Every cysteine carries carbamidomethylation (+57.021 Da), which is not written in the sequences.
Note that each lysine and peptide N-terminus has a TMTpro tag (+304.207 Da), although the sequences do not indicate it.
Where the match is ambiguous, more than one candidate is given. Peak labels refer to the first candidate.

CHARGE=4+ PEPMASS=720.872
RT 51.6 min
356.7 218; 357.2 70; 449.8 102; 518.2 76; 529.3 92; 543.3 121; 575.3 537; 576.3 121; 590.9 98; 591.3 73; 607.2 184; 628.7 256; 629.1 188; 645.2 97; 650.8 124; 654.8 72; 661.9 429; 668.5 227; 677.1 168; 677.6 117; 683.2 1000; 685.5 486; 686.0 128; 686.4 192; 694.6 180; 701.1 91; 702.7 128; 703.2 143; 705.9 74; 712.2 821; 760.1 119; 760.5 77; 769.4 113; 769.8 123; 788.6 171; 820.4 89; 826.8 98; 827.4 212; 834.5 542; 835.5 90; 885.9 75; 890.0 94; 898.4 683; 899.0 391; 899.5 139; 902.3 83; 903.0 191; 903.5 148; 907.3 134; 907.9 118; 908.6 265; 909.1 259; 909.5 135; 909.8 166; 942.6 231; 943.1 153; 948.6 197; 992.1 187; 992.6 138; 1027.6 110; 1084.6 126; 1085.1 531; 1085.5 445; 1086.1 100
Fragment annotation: y5 518.2; y6 +G 575.3; y7 +H 712.2; y7^2 356.7; y8 +D 827.4; y9 +A 898.4; y9^2 449.8; y12^2 +ALV 591.3; y19^3 683.2; b5 834.5; b6 +N 948.6; b7^2 +H 543.3; b13^2 885.9; b14^2 +L 942.6; b15^2 +V 992.1; b15^3 661.9; b16^2 +A 1027.6; b16^3 685.5; b17^2 +D 1085.1; y6 isotope 576.3; b5 isotope 835.5
Top hit: VSVEDNHPYRPTALVADHGQTGGR (confidence 0.99)
Mods: only the fixed ones; Elemental formula: C117[13C]7H195N37[15N]2O40; Backbone bonds with an ion: 11 of 23; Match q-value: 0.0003

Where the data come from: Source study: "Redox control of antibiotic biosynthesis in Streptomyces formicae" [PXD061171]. Organism of origin: Streptomyces formicae. Conditions of this sample: material: whole-cell biomass; medium: SFM agar; time: 5 days growth. The peptides come from proteins digested with trypsin. For these measurements the instrument was Orbitrap Eclipse and fragmentation was done by CID. Fragment m/z values are accurate only to about 0.5.